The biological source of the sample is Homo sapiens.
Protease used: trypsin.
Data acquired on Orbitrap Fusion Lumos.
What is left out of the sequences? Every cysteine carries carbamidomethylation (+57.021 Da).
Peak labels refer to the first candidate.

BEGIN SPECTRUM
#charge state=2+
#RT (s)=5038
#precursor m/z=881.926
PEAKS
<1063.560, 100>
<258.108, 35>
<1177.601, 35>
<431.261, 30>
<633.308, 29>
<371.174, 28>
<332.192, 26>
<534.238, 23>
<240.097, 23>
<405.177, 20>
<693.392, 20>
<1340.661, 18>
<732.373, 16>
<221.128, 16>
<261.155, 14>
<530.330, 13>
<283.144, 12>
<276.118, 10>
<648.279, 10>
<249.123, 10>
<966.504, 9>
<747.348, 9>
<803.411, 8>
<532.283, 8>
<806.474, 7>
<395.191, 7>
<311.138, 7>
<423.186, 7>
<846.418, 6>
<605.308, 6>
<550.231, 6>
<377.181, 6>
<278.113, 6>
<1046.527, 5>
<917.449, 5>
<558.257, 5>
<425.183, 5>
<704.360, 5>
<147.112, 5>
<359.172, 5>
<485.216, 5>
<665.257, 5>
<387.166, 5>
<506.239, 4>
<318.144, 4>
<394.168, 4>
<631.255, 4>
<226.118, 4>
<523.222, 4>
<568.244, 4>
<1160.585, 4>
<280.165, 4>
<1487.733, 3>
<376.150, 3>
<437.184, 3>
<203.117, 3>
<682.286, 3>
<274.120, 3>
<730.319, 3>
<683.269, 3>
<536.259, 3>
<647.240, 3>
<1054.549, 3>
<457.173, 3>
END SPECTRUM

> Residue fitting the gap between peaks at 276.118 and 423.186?
Here the gap is 147.068, a match for phenylalanine (F) with its residue mass of 147.068.

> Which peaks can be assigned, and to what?
* 147.112 = y1
* 261.155 = y2
* 332.192 = y3
* 431.261 = y4
* 530.330 = y5
* 693.392 = y6
* 806.474 = y7
* 966.504 = y8
* 1063.560 = y9
* 532.283 = y9++
* 1177.601 = y10
* 1340.661 = y11
* 1487.733 = y12
* 276.118 = b3
* 423.186 = b4
* 1046.527 = y9-NH3
* 1160.585 = y10-NH3
* 258.108 = b3-H2O
* 405.177 = b4-H2O
* 568.244 = b5-H2O
* 682.286 = b6-H2O
* 683.269 = b6-NH3
* 395.191 = a4
* 221.128 = internal TF-CO
* 249.123 = internal TF
* 274.120 = internal CI
* 278.113 = internal YN
* 283.144 = internal FY-CO
* 311.138 = internal FY
* 371.174 = internal PCI
* 425.183 = internal FYN
* 437.184 = internal CIY
* 485.216 = internal NPCI
* 534.238 = internal PCIY
* 633.308 = internal PCIYV
* 732.373 = internal PCIYVV

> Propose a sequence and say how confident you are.
#1 SSTFYNPCIYVVANK	0.99

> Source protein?
Visual pigment-like receptor peropsin (RRH, O14718), residues 285 to 299.

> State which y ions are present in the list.
y1, y2, y3, y4, y5, y6, y7, y8, y9, y10, y11 and y12.

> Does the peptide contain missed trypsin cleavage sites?
It has none.

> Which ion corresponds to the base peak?
It is y9 at m/z 1063.560: the last 9 residues (PCIYVVANK), charge 1+.